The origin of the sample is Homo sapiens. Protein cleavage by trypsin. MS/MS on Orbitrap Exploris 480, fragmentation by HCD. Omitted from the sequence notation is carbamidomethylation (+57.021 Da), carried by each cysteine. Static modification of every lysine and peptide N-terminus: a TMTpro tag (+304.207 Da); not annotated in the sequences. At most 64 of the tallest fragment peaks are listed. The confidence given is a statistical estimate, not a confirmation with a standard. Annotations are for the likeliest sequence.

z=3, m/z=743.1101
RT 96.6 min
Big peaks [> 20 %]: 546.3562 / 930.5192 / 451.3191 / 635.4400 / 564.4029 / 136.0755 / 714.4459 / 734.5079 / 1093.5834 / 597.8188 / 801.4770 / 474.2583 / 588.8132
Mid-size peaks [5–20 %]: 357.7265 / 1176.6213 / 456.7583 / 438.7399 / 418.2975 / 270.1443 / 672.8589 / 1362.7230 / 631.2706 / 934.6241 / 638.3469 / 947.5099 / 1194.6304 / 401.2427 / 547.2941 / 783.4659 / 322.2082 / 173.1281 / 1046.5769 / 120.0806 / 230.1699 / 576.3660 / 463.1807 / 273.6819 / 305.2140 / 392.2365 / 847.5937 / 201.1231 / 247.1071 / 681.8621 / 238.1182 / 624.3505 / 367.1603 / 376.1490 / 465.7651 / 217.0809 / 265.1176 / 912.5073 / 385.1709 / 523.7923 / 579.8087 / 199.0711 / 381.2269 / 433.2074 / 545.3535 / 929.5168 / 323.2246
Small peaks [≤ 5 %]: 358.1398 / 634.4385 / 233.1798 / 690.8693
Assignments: 546.3562: b2, 930.5192: b6, 451.3191: y1, 635.4400: y3, 564.4029: y2, 136.0755: Y immonium, 714.4459: b4, 734.5079: y4, 1093.5834: b7, 801.4770: b5, 1176.6213: b8-H2O, 418.2975: b1, 1362.7230: b10-H2O, 934.6241: y6, 1194.6304: b8, 783.4659: b5-H2O, 173.1281: internal TV-CO, 305.2140: whole tag, 847.5937: y5, 201.1231: internal TV, 247.1071: internal YT-H2O, 217.0809: internal SE, 265.1176: internal YT, 912.5073: b6-H2O, 385.1709: internal PASE, 199.0711: internal SE-H2O
Possible identities: {"LQPASEYTVSLVAIK": 0.99}
Modifications: only the fixed ones
Theoretical neutral mass: 2226.3121 Da
Precursor mass error: -1.6 ppm
Matched intensity: 66%
Cleavages seen: 13 of 14
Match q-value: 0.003
Neutral mass: 2226.308 Da